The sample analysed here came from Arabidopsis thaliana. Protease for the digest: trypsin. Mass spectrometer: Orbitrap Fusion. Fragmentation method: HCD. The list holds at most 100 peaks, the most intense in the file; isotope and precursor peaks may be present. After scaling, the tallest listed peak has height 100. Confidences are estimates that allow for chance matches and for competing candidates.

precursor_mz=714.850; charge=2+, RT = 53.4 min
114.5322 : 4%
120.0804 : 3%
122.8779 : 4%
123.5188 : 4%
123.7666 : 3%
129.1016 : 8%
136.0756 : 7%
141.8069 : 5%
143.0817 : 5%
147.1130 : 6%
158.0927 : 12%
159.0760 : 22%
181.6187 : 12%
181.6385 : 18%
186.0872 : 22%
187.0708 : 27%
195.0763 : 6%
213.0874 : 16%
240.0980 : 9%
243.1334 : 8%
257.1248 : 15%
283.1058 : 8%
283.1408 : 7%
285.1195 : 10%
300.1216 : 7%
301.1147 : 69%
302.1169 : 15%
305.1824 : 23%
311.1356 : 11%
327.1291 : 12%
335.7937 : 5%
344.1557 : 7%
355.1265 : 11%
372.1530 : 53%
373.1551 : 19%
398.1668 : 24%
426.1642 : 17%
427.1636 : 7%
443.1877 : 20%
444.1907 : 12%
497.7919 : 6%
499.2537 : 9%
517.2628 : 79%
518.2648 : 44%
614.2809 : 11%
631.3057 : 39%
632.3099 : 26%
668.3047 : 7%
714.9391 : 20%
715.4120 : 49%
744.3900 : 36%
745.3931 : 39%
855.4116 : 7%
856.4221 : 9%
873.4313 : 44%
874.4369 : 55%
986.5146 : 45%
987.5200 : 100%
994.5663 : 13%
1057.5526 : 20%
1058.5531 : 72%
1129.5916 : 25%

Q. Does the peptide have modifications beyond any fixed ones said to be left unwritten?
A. None to report.

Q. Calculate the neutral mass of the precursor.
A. First m/z − 1.00728, then × 2: 1427.685 Da.

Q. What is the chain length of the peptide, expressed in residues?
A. A total of 14 residues.

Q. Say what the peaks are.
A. y1 +K (147.1130); y3 +SA (305.1824); y5 +PD (517.2628); y6 +N (631.3057); y7 +I (744.3900); y8 +E (873.4313); y9 +L (986.5146); y10 +A (1057.5526); b2 +DA (187.0708); b3 +N (301.1147); b4 +A (372.1530); b5 +A (443.1877); y1-H2O (129.1016); y5-H2O (499.2537); y6-NH3 (614.2809); b3-H2O (283.1058); b4-NH3 (355.1265); b5-NH3 (426.1642); a2 (159.0760); a4 (344.1557); internal AA (143.0817); internal AN-CO (158.0927); internal AN (186.0872); internal PD (213.0874); internal LE (243.1334); internal ANA (257.1248); internal PDS (300.1216); internal NPD (327.1291); b3 isotope (302.1169); b4 isotope (373.1551); b5-NH3 isotope (427.1636); b5 isotope (444.1907); y5 isotope (518.2648); y6 isotope (632.3099)

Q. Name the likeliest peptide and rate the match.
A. DANAALEINPDSAK (firm, 99%)

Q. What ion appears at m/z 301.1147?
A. You are looking at b3 at m/z 301.1147, which corresponds to the first 3 residues (DAN), charge 1+.

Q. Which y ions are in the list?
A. y1, y3, y5, y6, y7, y8, y9 and y10.

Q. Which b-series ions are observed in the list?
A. b2, b3, b4 and b5.